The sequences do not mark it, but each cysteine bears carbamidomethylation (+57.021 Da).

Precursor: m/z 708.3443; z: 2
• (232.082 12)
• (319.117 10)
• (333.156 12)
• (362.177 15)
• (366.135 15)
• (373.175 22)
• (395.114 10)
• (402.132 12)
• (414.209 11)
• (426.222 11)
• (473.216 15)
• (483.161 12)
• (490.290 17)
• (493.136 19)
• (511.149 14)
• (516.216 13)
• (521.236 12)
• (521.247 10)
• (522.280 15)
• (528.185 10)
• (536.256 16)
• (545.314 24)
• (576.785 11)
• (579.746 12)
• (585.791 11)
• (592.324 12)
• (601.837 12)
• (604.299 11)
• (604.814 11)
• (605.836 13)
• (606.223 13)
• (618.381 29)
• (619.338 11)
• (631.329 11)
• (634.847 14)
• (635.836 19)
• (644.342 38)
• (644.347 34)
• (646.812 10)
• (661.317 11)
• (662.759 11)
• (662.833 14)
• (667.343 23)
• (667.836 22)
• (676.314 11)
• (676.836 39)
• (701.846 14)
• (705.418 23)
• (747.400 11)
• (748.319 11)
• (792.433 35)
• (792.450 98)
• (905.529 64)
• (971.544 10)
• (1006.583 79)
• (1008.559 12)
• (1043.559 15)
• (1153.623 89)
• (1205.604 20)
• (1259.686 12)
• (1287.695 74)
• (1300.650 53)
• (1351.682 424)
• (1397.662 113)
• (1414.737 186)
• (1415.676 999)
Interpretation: DM(ox)M(ox)TISSKETLK
Estimated confidence: 99%
Elemental formula: C57H102N14O23S2
Calculated monoisotopic mass: 1414.6684 Da
Cleavages seen: 8 of 11
Neutral mass: 1414.674 Da
Residues whose order the peaks leave open: E9-K12
Explained peaks: a4 483.161, y4 490.290, b4-18 493.136, b4 511.149, b5-18 606.223, y5 618.381, y6 705.418, y7 792.450, y8 905.529, y9 1006.583, y10 1153.623, y11 1300.650, precursor 1415.676

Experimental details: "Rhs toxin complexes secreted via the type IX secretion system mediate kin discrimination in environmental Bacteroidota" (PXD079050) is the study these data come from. The material is from Chryseobacterium nematophagum. Experimental condition: material: culture supernatant (secreted proteins); genotype: wild type; time: overnight culture; extract: TCA precipitation. The digestion used trypsin. Spectra were acquired on timsTOF HT.